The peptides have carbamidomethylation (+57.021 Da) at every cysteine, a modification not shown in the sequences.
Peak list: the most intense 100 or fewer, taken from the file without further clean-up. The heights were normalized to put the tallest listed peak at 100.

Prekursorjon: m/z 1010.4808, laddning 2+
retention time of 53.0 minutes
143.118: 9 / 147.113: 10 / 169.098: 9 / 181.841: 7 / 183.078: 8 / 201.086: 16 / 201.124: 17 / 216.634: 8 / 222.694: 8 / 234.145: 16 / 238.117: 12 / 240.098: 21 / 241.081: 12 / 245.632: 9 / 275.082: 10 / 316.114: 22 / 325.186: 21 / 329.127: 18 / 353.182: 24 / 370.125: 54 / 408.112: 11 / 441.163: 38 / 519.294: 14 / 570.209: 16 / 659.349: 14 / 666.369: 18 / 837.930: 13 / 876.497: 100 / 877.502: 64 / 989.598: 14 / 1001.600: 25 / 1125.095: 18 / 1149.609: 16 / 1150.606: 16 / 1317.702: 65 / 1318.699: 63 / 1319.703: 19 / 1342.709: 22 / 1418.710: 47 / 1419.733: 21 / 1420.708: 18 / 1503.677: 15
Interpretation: QEEAEDPACIPIFWVSK with an M+1 precursor - 0.90
Modifications: only the fixed ones; Elemental formula: C91H135N21O29S; Bond coverage: 8 of 16; From protein: Serine/threonine-protein kinase PLK1 (PLK1, P53350); Position in protein: 397-413
Matched peaks:
147.113  y1
234.145  y2
519.294  y4
666.369  y5
876.497  y7
989.598  y8
1149.609  y9
1317.702  y11
659.349  y11^2+
240.098  b2-H2O
241.081  b2-NH3
370.125  b3-NH3
441.163  b4-NH3
570.209  b5-NH3
169.098  internal PA
183.078  internal EA-H2O
201.086  internal EA
316.114  internal AED
329.127  internal PAC
877.502  y7 iso1
1150.606  y9 iso1
1318.699  y11 iso1
1319.703  y11 iso2

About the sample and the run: Sample from Homo sapiens. The sample: run type: fraction series; strain: MHCC97H; material: cells; health: hepatocellular carcinoma; method: Q Exactive, data-dependent LC-MS/MS; fraction: fraction 7. Ions fragmented via HCD.